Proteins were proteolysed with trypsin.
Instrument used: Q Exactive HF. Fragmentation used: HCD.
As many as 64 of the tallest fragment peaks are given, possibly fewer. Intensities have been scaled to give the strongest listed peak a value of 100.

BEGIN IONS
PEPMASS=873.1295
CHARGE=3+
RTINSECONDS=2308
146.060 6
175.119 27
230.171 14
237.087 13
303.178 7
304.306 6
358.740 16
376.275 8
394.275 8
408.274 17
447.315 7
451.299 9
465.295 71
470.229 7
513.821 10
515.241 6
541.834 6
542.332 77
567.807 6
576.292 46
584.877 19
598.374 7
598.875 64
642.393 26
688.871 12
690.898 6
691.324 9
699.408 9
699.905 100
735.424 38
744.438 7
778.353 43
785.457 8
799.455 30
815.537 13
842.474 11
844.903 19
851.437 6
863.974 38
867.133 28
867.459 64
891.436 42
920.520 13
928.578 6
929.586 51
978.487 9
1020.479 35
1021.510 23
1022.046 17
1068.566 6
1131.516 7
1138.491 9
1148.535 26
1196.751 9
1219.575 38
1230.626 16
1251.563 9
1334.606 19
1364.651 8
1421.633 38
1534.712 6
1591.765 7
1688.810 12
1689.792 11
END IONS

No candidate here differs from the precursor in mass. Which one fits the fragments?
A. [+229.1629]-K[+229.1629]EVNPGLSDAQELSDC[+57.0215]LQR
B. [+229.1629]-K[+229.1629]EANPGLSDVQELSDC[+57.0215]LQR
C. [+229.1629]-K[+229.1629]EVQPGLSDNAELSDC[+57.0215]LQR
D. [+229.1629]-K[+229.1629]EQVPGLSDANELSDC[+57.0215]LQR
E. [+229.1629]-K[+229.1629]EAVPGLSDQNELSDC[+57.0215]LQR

Answer: A

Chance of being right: 0.99
Fragment annotation: 175.119 [y1]; 230.171 [tag ion]; 303.178 [y2]; 358.740 [b2++]; 408.274 [b3++]; 465.295 [b4++]; 470.229 [internal PGLSD]; 513.821 [b5++]; 542.332 [b6++]; 576.292 [y4]; 598.875 [b7++]; 642.393 [b8++]; 690.898 [b9-H2O++]; 691.324 [y5]; 699.905 [b9++]; 735.424 [b10++]; 778.353 [y6]; 799.455 [b11++]; 815.537 [b3]; 844.903 [y15++]; 863.974 [b12++]; 867.133 [precursor-H2O+++]; 867.459 [precursor-NH3+++]; 891.436 [y7]; 920.520 [b13++]; 929.586 [b4]; 1020.479 [y8]; 1131.516 [y9-NH3]; 1148.535 [y9]; 1196.751 [b7]; 1219.575 [y10]; 1334.606 [y11]; 1421.633 [y12]; 1534.712 [y13]; 1688.810 [y15]